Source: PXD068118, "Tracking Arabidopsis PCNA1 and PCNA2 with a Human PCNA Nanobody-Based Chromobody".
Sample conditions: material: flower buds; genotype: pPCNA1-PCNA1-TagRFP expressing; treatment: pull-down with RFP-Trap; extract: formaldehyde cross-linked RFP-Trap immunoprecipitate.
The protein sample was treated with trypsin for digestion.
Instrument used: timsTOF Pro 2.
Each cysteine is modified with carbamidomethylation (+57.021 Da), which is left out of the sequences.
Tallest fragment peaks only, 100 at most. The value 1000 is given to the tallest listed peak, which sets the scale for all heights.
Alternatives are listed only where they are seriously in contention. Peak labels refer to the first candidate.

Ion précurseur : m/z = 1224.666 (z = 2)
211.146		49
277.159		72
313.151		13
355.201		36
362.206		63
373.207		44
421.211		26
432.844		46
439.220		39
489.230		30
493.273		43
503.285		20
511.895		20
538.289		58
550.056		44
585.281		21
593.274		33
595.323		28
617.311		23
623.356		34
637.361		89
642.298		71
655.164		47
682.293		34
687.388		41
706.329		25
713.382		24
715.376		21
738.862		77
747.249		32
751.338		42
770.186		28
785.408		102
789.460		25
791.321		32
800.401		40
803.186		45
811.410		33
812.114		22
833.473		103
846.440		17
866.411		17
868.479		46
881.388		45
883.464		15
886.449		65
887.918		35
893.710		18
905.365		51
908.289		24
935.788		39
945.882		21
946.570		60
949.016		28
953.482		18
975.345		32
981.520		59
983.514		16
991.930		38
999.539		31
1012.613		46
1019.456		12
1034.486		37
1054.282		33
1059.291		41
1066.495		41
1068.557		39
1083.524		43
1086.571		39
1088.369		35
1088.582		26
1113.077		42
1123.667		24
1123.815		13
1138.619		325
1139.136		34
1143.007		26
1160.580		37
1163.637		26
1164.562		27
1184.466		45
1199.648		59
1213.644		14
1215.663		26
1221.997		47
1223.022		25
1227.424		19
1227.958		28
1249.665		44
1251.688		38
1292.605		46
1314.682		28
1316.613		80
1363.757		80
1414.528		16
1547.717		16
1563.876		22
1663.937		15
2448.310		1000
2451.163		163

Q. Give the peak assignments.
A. 439.22 y3, 538.29 y4, 637.36 y5, 833.47 y7, 946.57 y8, 1249.67 y11, 1663.94 y15, 1138.62 y21^2, 585.28 b6, 785.41 b8, 886.45 b9, 999.54 b10, 1086.57 b11, 1199.65 b12, 421.21 y3-H2O, 981.52 b10-H2O, 1068.56 b11-H2O, 1215.66 precursor-H2O^2, 2448.31 precursor

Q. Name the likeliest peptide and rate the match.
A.
- ATPLSDTVTISLSSELPVVVEYK (confidence 0.99)

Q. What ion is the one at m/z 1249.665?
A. The peak at m/z 1249.665 is the ion y11, which here means the last 11 residues (SSELPVVVEYK), charge 1+.